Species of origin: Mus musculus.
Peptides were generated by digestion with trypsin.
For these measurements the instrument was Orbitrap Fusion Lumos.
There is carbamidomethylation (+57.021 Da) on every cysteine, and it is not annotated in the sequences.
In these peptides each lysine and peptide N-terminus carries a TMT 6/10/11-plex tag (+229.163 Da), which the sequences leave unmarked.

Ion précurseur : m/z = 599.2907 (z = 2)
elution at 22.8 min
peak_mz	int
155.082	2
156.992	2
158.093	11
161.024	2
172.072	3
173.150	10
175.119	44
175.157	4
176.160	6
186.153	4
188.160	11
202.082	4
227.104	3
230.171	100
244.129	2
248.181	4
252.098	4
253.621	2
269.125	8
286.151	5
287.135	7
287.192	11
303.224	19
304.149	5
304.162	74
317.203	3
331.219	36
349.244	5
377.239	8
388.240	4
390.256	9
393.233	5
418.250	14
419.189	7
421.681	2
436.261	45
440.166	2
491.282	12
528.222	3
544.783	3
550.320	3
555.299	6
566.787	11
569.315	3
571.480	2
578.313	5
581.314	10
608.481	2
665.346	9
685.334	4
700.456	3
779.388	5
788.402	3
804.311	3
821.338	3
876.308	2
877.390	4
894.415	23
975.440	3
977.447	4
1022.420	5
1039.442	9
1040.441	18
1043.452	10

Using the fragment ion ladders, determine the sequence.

Precursor m/z 599.2907, charge 2+, neutral mass 1196.567 Da.

Reading from the C-terminal end, the y series starts at water plus a proton (19.018):
y1 175.119: +156.101 = R
y2 304.162: +129.043 = E
y3 419.189: +115.027 = D
y ion 821.338: +402.149 = a stretch that the mass alone does not identify
The whole peptide (MH+) lies 376.24 above the last y ion, matching F with the terminal +229.16

We read the b series from the N-terminus, starting from a proton (1.007):
b1 377.239: +376.232 = F with the terminal +229.16
b2 491.282: +114.043 = N
b3 578.313: +87.031 = S
b4 665.346: +87.033 = S
b5 779.388: +114.042 = N
b6 894.415: +115.027 = D
Beyond the last b ion, up to the whole peptide (MH+, less water): 285.15 = maybe E + R, or V + W; order not shown

So the match is FNSSNDER, and its mass works out to 1196.562 Da.

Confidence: confident, 99%
Explained peaks: 230.171 -> cleaved tag, 304.162 -> y2, 175.119 -> y1, 894.415 -> b6, 491.282 -> b2, 158.093 -> y1-NH3, 665.346 -> b4, 377.239 -> b1, 419.189 -> y3, 287.135 -> y2-NH3, 349.244 -> a1, 779.388 -> b5, 286.151 -> y2-H2O, 578.313 -> b3, 877.390 -> b6-NH3, 821.338 -> y7, 804.311 -> y7-NH3, 550.320 -> a3